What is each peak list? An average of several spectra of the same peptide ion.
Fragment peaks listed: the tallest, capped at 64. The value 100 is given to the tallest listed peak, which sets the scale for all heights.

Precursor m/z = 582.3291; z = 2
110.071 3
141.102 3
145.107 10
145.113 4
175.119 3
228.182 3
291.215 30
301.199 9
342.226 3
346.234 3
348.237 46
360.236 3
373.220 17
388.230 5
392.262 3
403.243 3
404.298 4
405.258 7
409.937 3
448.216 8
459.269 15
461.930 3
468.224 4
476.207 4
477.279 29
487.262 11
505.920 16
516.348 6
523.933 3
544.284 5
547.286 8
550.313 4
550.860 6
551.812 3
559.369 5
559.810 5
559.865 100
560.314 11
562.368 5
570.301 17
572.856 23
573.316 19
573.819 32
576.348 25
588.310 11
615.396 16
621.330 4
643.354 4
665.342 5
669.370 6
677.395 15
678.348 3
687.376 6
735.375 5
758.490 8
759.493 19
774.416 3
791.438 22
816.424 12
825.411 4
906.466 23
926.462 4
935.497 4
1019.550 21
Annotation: y1 291.22, y2 348.24, y3 477.28, y4 576.35, y5 677.40, y6 791.44, y7 906.47, b2 373.22, b3 487.26, b4 588.31, b5 687.38, b6 816.42, y6-17 774.42, b4-18 570.30, b5-18 669.37, a3 459.27, a4 560.31, precursor-17^2 573.82, tag ion 145.11
Suggested sequence: (+144.10)-LDNTVEGK(+144.10) (99%)
Modified residues: an iTRAQ 4-plex tag on the N-terminus and an iTRAQ 4-plex tag on K8; Monoisotopic mass: 1162.6437 Da; Share of listed intensity explained: 47%; Backbone bonds with an ion: 7 of 7

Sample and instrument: Derived from Plasmodium falciparum. Frag. method: HCD.